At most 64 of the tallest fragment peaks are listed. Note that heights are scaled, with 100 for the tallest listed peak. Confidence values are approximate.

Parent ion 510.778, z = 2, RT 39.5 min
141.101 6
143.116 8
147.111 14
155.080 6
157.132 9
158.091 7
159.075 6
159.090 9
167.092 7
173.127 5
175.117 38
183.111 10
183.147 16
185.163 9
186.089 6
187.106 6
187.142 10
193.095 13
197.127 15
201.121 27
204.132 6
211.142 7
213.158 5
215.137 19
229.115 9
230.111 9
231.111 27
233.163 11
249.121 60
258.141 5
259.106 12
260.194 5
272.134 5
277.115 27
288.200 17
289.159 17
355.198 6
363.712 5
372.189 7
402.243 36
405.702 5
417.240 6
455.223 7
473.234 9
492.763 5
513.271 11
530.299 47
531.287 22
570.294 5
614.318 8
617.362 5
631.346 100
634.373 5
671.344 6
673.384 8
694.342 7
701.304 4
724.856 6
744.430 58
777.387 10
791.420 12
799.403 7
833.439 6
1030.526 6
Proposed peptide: EFLTQLNR
P(correct): 0.99
Monoisotopic mass: 1019.5400 Da | From protein: UDENN domain-containing protein (PHATR_44023, B5Y541) | Location: 184-191 | Organism: Phaeodactylum tricornutum | Precursor neutral mass: 1019.541 Da | Residues the ladder does not order: E1-F2
Peaks accounted for:
141.101 6 ?
143.116 8 ?
147.111 14 ?
155.080 6 ?
157.132 9 ?
158.091 7 y1-NH3
159.075 6 ?
159.090 9 ?
167.092 7 ?
173.127 5 ?
175.117 38 y1
183.111 10 ?
183.147 16 ?
185.163 9 ?
186.089 6 ?
187.106 6 ?
187.142 10 internal LT-CO
193.095 13 ?
197.127 15 internal LT-H2O
201.121 27 ?
204.132 6 ?
211.142 7 ?
213.158 5 ?
215.137 19 internal LT
229.115 9 ?
230.111 9 internal TQ
231.111 27 ?
233.163 11 ?
249.121 60 a2
258.141 5 ?
259.106 12 b2-H2O
260.194 5 ?
272.134 5 y2-NH3
277.115 27 b2
288.200 17 ?
289.159 17 y2
355.198 6 ?
363.712 5 y6-H2O++
372.189 7 b3-H2O
402.243 36 y3
405.702 5 ?
417.240 6 ?
455.223 7 ?
473.234 9 b4-H2O
492.763 5 ?
513.271 11 y4-NH3
530.299 47 y4
531.287 22 ?
570.294 5 ?
614.318 8 y5-NH3
617.362 5 ?
631.346 100 y5
634.373 5 ?
671.344 6 ?
673.384 8 ?
694.342 7 ?
701.304 4 ?
724.856 6 ?
744.430 58 y6
777.387 10 ?
791.420 12 ?
799.403 7 ?
833.439 6 ?
1030.526 6 ?

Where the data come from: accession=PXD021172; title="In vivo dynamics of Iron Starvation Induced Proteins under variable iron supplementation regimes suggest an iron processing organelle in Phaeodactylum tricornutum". Material from Phaeodactylum tricornutum was analysed. Experimental condition: material: cells. Protease: trypsin. Instrument for these spectra: Q Exactive Plus.